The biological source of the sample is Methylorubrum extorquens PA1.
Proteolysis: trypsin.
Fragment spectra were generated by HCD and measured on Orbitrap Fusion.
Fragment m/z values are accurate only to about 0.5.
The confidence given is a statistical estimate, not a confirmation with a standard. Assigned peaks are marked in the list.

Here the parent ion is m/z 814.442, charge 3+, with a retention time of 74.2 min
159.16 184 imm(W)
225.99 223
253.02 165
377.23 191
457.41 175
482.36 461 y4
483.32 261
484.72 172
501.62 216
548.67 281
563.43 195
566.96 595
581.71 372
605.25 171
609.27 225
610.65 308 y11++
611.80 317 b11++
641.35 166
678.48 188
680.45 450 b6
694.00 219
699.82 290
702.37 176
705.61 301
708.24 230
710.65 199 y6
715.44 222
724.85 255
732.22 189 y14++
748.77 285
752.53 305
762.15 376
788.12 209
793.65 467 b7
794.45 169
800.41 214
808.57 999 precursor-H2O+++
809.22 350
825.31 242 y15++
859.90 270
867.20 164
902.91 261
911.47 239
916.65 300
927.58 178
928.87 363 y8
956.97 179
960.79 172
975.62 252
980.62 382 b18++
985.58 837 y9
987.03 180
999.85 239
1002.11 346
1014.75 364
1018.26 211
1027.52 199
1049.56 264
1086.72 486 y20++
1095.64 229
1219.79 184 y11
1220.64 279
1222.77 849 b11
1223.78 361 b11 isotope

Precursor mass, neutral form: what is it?
Neutral mass: 2440.304 Da; formula: (m/z − 1.00728) × 3.

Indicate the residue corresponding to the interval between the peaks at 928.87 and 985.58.
The residue mass of glycine (G) is 57.02, which matches the gap of 56.71.

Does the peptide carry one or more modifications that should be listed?
None.

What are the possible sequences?
IRPEALIWGGEPHGFAVEPLPR
ID confidence: very high, 99%

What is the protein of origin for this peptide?
Putative periplasmic glucan biosynthesis protein (Tat pathway signal) (TK0001_1868, A0A2N9AMU5), residues 105 to 126; it is shared, with other genes numbering 2.

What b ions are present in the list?
b6, b7, b11 and b18.

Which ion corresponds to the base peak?
The peak at m/z 808.57 belongs to precursor-H2O+++, i.e. the whole peptide after loss of water.